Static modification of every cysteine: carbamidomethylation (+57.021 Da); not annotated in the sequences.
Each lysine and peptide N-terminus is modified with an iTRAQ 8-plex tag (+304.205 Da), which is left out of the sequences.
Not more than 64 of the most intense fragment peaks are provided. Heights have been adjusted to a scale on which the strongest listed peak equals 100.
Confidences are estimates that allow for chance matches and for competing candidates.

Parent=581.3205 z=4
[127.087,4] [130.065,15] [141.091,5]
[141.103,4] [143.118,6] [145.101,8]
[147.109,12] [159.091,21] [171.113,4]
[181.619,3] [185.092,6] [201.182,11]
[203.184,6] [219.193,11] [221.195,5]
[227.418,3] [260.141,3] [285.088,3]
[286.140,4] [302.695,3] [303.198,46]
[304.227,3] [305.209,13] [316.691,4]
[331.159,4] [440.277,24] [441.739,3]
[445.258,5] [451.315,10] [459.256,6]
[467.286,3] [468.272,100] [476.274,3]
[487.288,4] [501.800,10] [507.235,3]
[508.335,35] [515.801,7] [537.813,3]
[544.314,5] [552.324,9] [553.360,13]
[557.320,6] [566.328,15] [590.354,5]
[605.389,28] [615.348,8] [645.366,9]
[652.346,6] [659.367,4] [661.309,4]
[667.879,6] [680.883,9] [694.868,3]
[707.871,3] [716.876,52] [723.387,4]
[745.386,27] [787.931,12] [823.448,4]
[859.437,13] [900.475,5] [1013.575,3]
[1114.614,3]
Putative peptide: unknown
Measured neutral mass: 2321.253 Da

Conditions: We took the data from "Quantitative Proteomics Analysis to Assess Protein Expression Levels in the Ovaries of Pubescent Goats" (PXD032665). Species sampled: Capra hircus. Proteins were digested with trypsin. Measured on Q Exactive HF.